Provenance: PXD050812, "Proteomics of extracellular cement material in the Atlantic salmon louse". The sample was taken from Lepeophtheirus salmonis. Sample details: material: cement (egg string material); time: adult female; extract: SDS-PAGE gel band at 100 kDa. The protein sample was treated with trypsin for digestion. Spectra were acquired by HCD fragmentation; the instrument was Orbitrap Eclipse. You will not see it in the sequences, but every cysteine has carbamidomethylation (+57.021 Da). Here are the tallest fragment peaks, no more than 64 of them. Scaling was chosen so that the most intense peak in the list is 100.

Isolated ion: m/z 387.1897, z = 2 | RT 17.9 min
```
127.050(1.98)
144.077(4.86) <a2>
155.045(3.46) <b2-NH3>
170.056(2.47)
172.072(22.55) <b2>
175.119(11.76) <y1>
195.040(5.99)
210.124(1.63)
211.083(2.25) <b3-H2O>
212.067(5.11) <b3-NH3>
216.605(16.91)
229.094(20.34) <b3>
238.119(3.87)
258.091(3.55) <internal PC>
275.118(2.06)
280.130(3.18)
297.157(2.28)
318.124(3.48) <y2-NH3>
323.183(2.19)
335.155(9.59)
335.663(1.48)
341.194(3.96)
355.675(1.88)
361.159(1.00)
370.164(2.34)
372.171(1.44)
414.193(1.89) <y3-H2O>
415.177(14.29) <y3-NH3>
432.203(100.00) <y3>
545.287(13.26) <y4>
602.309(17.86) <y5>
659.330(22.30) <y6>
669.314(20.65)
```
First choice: NGGLPCR
ID confidence: confident
Modifications: only the fixed ones; Elemental formula: C30H52N12O10S; Precursor mass error: -0.2 ppm; Bond coverage: 5 of 6; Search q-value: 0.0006; Precursor neutral mass: 772.365 Da; Order not fixed by the main ion series: P5-C6